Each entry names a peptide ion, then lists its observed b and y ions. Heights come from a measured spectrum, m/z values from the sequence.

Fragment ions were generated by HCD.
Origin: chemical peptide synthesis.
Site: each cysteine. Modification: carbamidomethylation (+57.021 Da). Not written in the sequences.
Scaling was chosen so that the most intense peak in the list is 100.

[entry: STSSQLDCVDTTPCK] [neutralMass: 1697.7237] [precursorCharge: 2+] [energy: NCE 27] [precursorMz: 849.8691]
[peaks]
189.087: 14% (b2), 307.143: 8% (y2), 404.196: 100% (y3), 491.210: 8% (b5),
505.244: 17% (y4), 604.294: 8% (b6), 606.292: 20% (y5), 668.797: 9% (y11^2),
712.313: 6% (y12^2), 719.321: 5% (b7), 721.319: 28% (y6), 820.387: 11% (y7),
980.418: 29% (y8), 1095.445: 76% (y9), 1208.529: 64% (y10), 1295.542: 4% (b12),
1336.587: 14% (y11), 1423.619: 12% (y12), 1510.651: 11% (y13)
$$$$

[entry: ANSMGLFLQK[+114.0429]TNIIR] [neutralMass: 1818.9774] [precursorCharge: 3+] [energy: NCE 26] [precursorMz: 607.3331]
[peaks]
175.119: 18% (y1), 186.087: 50% (b2), 273.119: 22% (b3), 288.203: 13% (y2),
401.287: 7% (y3), 429.761: 16% (y6^2), 461.181: 2% (b5), 493.791: 13% (y7^2),
515.330: 20% (y4), 550.333: 23% (y8^2), 616.378: 39% (y5), 623.867: 36% (y9^2),
680.409: 16% (y10^2), 708.920: 100% (y11^2), 774.440: 42% (y12^2), 817.956: 94% (y13^2),
823.440: 4% (b14^2), 858.516: 30% (y6), 874.977: 7% (y14^2), 986.574: 24% (y7),
1099.658: 13% (y8), 1246.727: 9% (y9)
$$$$

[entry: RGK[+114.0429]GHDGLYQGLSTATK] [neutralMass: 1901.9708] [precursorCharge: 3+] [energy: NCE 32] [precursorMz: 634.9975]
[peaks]
147.113: 21% (y1), 214.130: 1% (b2), 248.160: 28% (y2), 319.198: 12% (y3),
325.678: 21% (b5^2), 383.191: 40% (b6^2), 411.702: 84% (b7^2), 420.245: 11% (y4),
456.268: 5% (b3), 468.244: 100% (b8^2), 484.756: 3% (y9^2), 507.277: 26% (y5),
549.776: 46% (b9^2), 613.805: 35% (b10^2), 620.361: 10% (y6), 642.316: 51% (b11^2),
650.348: 16% (b5), 677.383: 70% (y7), 695.852: 3% (y13^2), 698.858: 19% (b12^2),
742.374: 12% (b13^2), 765.375: 13% (b6), 792.898: 3% (b14^2), 805.441: 35% (y8),
822.397: 13% (b7), 828.416: 7% (b15^2), 878.940: 2% (b16^2), 935.481: 26% (b8),
968.505: 44% (y9), 1081.589: 6% (y10), 1098.544: 12% (b9), 1138.610: 10% (y11),
1253.637: 6% (y12)
$$$$

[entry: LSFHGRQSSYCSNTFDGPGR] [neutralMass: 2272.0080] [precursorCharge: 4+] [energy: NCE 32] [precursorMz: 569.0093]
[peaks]
165.100: 7% (y3^2), 175.119: 6% (y1), 193.611: 3% (y4^2), 201.123: 6% (b2),
232.140: 6% (y2), 324.659: 2% (y6^2), 329.193: 12% (y3), 386.215: 100% (y4),
485.251: 4% (b4), 500.752: 9% (b9^2), 501.242: 94% (y5), 542.576: 7% (b14^3),
582.283: 13% (b10^2), 637.267: 2% (y11^2), 648.310: 35% (y6), 662.299: 23% (b11^2),
705.815: 8% (b12^2), 749.358: 12% (y7), 762.836: 32% (b13^2), 813.360: 10% (b14^2),
1000.496: 1% (b9), 1163.559: 4% (b10)
$$$$

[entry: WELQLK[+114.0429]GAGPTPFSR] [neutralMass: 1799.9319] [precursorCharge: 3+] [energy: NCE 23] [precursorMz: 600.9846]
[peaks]
175.119: 2% (y1), 253.640: 6% (y4^2), 316.129: 43% (b2), 352.690: 35% (y6^2),
381.201: 18% (y7^2), 416.719: 3% (y8^2), 429.213: 13% (b3), 445.230: 11% (y9^2),
456.751: 9% (b6^2), 506.272: 35% (y4), 520.780: 7% (b8^2), 549.291: 9% (b9^2),
557.272: 17% (b4), 566.299: 28% (y10^2), 607.320: 5% (y5), 622.841: 27% (y11^2),
648.341: 5% (b11^2), 670.356: 21% (b5), 686.870: 22% (y12^2), 704.373: 39% (y6),
743.412: 100% (y13^2), 761.394: 42% (y7), 807.934: 29% (y14^2), 832.431: 7% (y8),
889.453: 31% (y9), 912.494: 9% (b6), 969.515: 4% (b7), 1040.552: 12% (b8),
1097.574: 13% (b9)
$$$$

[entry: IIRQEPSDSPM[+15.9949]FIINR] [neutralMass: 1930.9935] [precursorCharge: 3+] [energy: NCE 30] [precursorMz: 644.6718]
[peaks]
175.119: 6% (y1), 227.175: 3% (b2), 256.171: 6% (b4^2), 289.162: 10% (y2),
369.219: 4% (b6^2), 383.277: 4% (b3), 402.246: 30% (y3), 405.221: 2% (y6^2),
453.747: 100% (y7^2), 470.248: 8% (b8^2), 511.335: 3% (b4), 513.764: 10% (b9^2),
515.330: 23% (y4), 562.291: 4% (b10^2), 635.808: 17% (b11^2), 640.378: 35% (b5),
646.819: 7% (y11^2), 662.398: 55% (y5), 709.343: 4% (b12^2), 809.434: 20% (y6),
824.462: 9% (b7), 853.420: 4% (y14^2), 906.487: 25% (y7), 939.489: 41% (b8),
993.519: 5% (y8), 1026.521: 53% (b9), 1108.546: 3% (y9), 1195.578: 2% (y10)
$$$$

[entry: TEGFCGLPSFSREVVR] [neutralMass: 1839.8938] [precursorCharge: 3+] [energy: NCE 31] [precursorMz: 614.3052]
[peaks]
175.119: 5% (y1), 231.098: 18% (b2), 288.119: 11% (b3), 373.256: 1% (y3),
538.796: 30% (y9^2), 595.338: 5% (y10^2), 623.849: 41% (y11^2), 703.864: 57% (y12^2),
777.398: 15% (y13^2), 805.909: 100% (y14^2), 870.430: 6% (y15^2), 1076.585: 1% (y9)
$$$$

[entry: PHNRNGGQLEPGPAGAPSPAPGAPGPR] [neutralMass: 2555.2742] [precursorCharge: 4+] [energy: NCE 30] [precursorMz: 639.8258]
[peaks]
175.119: 1% (y1), 213.627: 2% (y4^2), 235.119: 5% (b2), 326.182: 67% (y7^2),
410.227: 29% (y9^2), 426.246: 17% (y4), 431.207: 5% (b8^2), 452.225: 17% (b13^3),
453.743: 5% (y10^2), 475.904: 7% (b14^3), 487.749: 6% (b9^2), 494.911: 5% (b15^3),
497.283: 3% (y5), 502.270: 24% (y11^2), 552.271: 26% (b10^2), 554.305: 15% (y6),
600.797: 4% (b11^2), 619.306: 1% (b5), 629.308: 49% (b12^2), 651.357: 100% (y7),
677.834: 3% (b13^2), 713.353: 10% (b14^2), 722.394: 11% (y8), 727.381: 3% (y17^2),
733.349: 6% (b7), 741.863: 50% (b15^2), 743.370: 3% (b24^3), 777.382: 89% (b16^2),
819.447: 54% (y9), 861.407: 8% (b8), 869.424: 15% (b18^2), 906.479: 11% (y10),
953.469: 7% (b20^2), 974.492: 4% (b9), 1003.532: 29% (y11), 1103.534: 34% (b10),
1257.608: 1% (b12)
$$$$

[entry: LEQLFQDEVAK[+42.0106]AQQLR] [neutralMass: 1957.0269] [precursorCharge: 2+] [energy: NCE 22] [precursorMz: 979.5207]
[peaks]
175.119: 20% (y1), 243.134: 6% (b2), 288.203: 16% (y2), 371.193: 47% (b3),
416.262: 32% (y3), 484.277: 33% (b4), 544.320: 51% (y4), 615.357: 100% (y5),
631.345: 33% (b5), 737.886: 6% (y12^2), 759.404: 24% (b6), 785.463: 63% (y6),
794.428: 6% (y13^2), 856.500: 96% (y7), 858.457: 43% (y14^2), 874.430: 15% (b7),
922.979: 3% (y15^2), 955.568: 35% (y8), 1003.473: 19% (b8), 1084.611: 29% (y9),
1102.542: 41% (b9), 1173.579: 27% (b10), 1199.638: 55% (y10), 1327.696: 63% (y11),
1343.684: 36% (b11), 1414.721: 21% (b12), 1474.765: 54% (y12), 1542.780: 10% (b13),
1587.849: 15% (y13), 1670.838: 6% (b14), 1715.907: 2% (y14), 1783.922: 8% (b15)
$$$$

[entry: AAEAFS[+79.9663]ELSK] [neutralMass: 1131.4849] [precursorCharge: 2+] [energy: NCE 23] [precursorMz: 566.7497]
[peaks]
143.081: 100% (b2), 147.113: 23% (y1), 272.124: 70% (b3), 343.161: 62% (b4),
395.673: 4% (y6^2), 490.230: 26% (b5), 495.713: 24% (y8^2), 531.231: 15% (y9^2),
643.270: 85% (y5), 790.338: 93% (y6), 861.375: 97% (y7), 990.418: 59% (y8),
1061.455: 9% (y9)
$$$$

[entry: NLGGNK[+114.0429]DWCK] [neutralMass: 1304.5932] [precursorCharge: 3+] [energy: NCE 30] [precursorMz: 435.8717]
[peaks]
147.113: 61% (y1), 228.134: 35% (b2), 247.115: 3% (y3^2), 285.156: 3% (b3),
307.143: 93% (y2), 425.697: 11% (y5^2), 482.719: 68% (y6^2), 493.223: 87% (y3),
511.230: 48% (y7^2), 539.740: 38% (y8^2), 608.250: 100% (y4), 850.388: 23% (y5),
964.431: 11% (y6), 1021.452: 5% (y7), 1078.474: 6% (y8)
$$$$